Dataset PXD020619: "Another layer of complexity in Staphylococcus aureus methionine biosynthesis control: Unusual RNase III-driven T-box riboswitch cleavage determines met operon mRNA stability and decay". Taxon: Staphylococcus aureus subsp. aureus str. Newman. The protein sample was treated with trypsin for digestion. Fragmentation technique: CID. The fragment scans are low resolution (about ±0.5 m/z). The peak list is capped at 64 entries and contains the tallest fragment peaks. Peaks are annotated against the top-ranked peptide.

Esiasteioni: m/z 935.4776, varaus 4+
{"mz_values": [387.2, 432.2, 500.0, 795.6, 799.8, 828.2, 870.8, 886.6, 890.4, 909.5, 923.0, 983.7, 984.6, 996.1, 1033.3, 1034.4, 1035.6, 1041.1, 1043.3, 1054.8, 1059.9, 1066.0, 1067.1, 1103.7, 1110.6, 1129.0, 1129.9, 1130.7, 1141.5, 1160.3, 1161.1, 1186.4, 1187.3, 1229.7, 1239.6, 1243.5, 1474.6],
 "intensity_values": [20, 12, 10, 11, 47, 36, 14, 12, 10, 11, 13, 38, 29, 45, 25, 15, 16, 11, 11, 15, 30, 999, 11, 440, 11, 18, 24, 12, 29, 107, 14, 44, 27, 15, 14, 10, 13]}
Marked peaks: 983.7 (y18 2+), 1033.3 (y28 3+), 1066.0 (y29 3+ +P), 1160.3 (y32 3+ +GII)
Sequence: FNGIIPISQLSTHHIDSPSEVVKEGDEVEAYVTK (confidence 90%)
Elemental formula: C166H260N42O56
Calculated monoisotopic mass: 3737.8788 Da
Cleavages seen: 4 of 33
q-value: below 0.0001
Protein match: Small ribosomal subunit protein bS1 (rpsA, Q99U14)